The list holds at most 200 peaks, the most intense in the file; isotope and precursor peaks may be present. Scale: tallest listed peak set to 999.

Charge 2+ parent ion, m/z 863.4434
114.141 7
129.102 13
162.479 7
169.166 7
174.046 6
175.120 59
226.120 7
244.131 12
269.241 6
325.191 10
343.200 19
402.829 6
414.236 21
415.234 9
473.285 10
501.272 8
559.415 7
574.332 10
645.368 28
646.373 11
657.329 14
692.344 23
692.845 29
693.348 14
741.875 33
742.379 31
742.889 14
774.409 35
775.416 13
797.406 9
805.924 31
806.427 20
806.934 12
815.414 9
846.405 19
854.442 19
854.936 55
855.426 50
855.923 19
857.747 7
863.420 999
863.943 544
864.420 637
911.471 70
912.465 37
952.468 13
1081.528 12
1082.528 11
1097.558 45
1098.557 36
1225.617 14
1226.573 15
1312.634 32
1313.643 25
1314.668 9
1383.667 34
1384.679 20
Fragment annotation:
- 175.120: y1
- 226.120: b2-H2O
- 244.131: b2
- 325.191: b3-H2O
- 343.200: b3
- 414.236: b4
- 473.285: y4
- 501.272: b5
- 574.332: y5
- 645.368: y6
- 646.373: y6 iso1
- 692.344: y12++
- 692.845: y12++ iso1
- 693.348: y12++ iso2
- 741.875: y13++
- 742.379: y13++ iso1
- 774.409: y7
- 775.416: y7 iso1
- 797.406: b7-H2O
- 805.924: y14++
- 806.427: y14++ iso1
- 806.934: y14++ iso2
- 815.414: b7
- 854.442: prec-H2O++
- 854.936: prec-NH3++
- 911.471: y8
- 952.468: b8
- 1081.528: b9
- 1082.528: b9 iso1
- 1097.558: y9
- 1098.557: y9 iso1
- 1225.617: y10
- 1312.634: y11
- 1313.643: y11 iso1
- 1383.667: y12
- 1384.679: y12 iso1
Sequences that fit: {"DKVASQWHEATAQVR": 0.99}
Formula: C74H116N24O24
Calculated monoisotopic mass: 1724.8594 Da
Cleavages seen: 12 of 14
Observed mass: 1724.872 Da

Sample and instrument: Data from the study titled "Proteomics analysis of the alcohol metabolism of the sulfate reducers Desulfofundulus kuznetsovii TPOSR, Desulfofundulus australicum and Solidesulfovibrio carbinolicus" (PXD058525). Conditions of this sample: material: cells; genotype: wild type; treatment: electron donor: methanol; dose: 20 mM; medium: sulfate basal medium with cobalt and vitamin B12; time: mid-exponential phase. Protease used: trypsin. Recorded with HCD fragmentation (instrument: Orbitrap Exploris 480).